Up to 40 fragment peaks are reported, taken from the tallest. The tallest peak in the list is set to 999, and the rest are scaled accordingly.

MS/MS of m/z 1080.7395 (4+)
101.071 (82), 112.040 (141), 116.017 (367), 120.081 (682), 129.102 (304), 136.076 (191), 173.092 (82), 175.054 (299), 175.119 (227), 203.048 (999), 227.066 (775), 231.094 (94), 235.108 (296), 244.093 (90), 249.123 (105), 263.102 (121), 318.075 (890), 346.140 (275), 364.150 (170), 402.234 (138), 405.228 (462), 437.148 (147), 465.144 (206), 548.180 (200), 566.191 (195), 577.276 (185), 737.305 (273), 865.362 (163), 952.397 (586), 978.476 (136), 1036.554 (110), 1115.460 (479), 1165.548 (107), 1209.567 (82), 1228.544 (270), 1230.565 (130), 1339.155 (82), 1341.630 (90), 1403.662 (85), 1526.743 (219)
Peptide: [+42.0106]-C[+57.0215]DFTEDQTAEFKEAFQLFDRTGDGKILYSQC[+57.0215]GDVMR
Probability: 0.90
Modified residues: acetylation on the N-terminus, carbamidomethylation on C1 and carbamidomethylation on C31
Formula: C186H279N49O64S3
Monoisotopic mass: 4318.9246 Da
Precursor error: +1.0 ppm
Bond coverage: 17 of 35
Organism: Homo sapiens
Neutral mass: 4318.929 Da
Order taken from the database: E5-K12, A14-D19, R20-D23, G24-K25, G32-D33, V34-M35
Peak labels: 175.119 -> y1 +R | 405.228 -> y3 +VM | 577.276 -> y5 +GD | 737.305 -> y6 +C[+57.0215] | 865.362 -> y7 +Q | 952.397 -> y8 +S | 1115.460 -> y9 +Y | 1228.544 -> y10 +L | 1341.630 -> y11 +I | 1526.743 -> y13 +GK | 978.476 -> y17^2 | 1339.155 -> y23^2 | 1403.662 -> y24^2 +E | 203.048 -> b1 +[+42.0106]-C[+57.0215] | 318.075 -> b2 +D | 465.144 -> b3 +F | 566.191 -> b4 +T | 548.180 -> b4-H2O | 175.054 -> a1 | 437.148 -> a3 | 173.092 -> int TA | 235.108 -> int DF-CO | 244.093 -> int DQ | 249.123 -> int FT | 263.102 -> int DF | 346.140 -> int DVM | 364.150 -> int DFT | 101.071 -> imm(Q) | 120.081 -> imm(F) | 136.076 -> imm(Y)

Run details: Biological source: Homo sapiens. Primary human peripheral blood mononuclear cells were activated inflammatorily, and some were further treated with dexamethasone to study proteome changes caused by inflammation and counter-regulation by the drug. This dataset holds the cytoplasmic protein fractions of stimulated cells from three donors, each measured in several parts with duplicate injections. Sample details: material: peripheral blood mononuclear cells; treatment: inflammatory stimulation; extract: cytoplasmic protein fraction; method: Q Exactive, shotgun LC-MS/MS. The protease used was trypsin. How were the ions fragmented? By HCD.